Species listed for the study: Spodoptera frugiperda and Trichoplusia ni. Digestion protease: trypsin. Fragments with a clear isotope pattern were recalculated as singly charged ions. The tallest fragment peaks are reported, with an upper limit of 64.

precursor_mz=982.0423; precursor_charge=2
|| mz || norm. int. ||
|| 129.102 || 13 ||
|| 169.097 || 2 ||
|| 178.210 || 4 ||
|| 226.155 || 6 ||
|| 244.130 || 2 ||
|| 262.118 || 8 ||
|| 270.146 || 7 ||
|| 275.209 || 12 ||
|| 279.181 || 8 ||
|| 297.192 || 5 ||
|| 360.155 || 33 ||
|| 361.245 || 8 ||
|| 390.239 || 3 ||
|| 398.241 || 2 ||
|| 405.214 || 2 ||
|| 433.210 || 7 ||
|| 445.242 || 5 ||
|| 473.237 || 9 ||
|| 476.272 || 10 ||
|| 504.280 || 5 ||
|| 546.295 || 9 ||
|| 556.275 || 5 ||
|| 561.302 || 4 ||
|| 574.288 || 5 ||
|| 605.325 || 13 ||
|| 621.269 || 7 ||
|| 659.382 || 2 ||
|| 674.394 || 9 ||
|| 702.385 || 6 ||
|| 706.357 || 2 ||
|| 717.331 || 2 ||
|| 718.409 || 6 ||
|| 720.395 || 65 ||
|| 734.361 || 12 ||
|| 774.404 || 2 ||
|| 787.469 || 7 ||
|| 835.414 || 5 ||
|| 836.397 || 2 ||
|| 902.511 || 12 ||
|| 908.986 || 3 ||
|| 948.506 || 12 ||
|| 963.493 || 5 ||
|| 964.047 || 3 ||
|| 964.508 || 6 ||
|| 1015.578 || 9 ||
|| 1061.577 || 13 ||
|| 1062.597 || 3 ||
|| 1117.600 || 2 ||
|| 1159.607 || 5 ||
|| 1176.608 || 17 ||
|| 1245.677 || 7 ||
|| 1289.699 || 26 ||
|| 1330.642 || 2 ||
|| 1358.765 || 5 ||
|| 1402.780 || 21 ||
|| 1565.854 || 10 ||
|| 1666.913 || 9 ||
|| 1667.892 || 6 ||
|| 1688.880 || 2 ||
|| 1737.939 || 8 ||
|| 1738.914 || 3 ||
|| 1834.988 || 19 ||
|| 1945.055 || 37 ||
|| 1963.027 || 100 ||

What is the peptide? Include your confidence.
KPATYLLDITELTNDKK
Estimated probability: 99%

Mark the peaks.
275.209 (y2+); 390.239 (y3+); 504.280 (y4+); 605.325 (y5+); 718.409 (y6+); 948.506 (y8+); 1061.577 (y9+); 1176.608 (y10+); 1289.699 (y11+); 1402.780 (y12+); 1565.854 (y13+); 1666.913 (y14+); 1737.939 (y15+); 1834.988 (y16+); 226.155 (b2+); 297.192 (b3+); 398.241 (b4+); 561.302 (b5+); 674.394 (b6+); 787.469 (b7+); 902.511 (b8+); 1015.578 (b9+); 1245.677 (b11+); 1358.765 (b12+); 1688.880 (b15+); 908.986 (b16++); 129.102 (y1-H2O+); 1159.607 (y10-NH3+); 774.404 (y13-H2O++); 279.181 (b3-H2O+); 270.146 (int. PAT); 433.210 (int. PATY); 546.295 (int. PATYL); 659.382 (int. PATYLL)

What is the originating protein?
Sortilin-related receptor (LOC113495973, A0A7E5VR08, Trichoplusia ni), residues 2098 to 2114.